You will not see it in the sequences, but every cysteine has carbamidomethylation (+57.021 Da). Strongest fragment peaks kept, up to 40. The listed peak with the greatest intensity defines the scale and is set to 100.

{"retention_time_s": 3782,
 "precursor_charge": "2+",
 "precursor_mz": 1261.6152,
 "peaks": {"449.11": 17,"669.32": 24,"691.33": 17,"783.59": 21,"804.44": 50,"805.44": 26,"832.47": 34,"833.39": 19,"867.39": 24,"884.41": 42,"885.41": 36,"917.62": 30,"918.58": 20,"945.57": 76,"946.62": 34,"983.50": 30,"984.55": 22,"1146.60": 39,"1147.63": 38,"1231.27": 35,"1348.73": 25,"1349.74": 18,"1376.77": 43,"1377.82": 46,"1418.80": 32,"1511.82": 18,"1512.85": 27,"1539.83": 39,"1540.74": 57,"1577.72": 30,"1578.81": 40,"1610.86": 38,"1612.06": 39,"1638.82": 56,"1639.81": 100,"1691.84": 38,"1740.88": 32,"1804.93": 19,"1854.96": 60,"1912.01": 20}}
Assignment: RSAGEAFIICGTLYVTNGYSGGTK
Estimated confidence: 0.90
Calculated mass: 2521.2271 Da
Precursor mass error: -4.5 ppm
Intensity explained: 52%
Bond coverage: 8 of 23
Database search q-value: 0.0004
Observed mass: 2521.216 Da
Order not shown by the fragments: R1-I8, C10-L13, G18-Y19, S20-K24
What each peak is: y5 = 449.11 | y7 = 669.32 | y8 = 783.59 | y9 = 884.41 | y10 = 983.50 | y11 = 1146.60 | y15 = 1577.72 | b8 = 832.47 | b9 = 945.57 | b13 = 1376.77 | b14 = 1539.83 | b15 = 1638.82 | y9-17 = 867.39 | a7 = 691.33 | a8 = 804.44 | a9 = 917.62 | a13 = 1348.73 | a14 = 1511.82 | b8 isotope = 833.39 | b9 isotope = 946.62 | y10 isotope = 984.55 | b13 isotope = 1377.82

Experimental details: Species in the dataset: Mus musculus and Rattus norvegicus. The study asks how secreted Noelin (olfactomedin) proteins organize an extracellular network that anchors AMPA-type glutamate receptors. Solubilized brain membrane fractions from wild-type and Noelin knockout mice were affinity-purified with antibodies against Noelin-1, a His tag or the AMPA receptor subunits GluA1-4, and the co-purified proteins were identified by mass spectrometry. Cleavage enzyme: trypsin. How were the ions fragmented? By CID. MS2 resolution: low (0.5 m/z tolerance).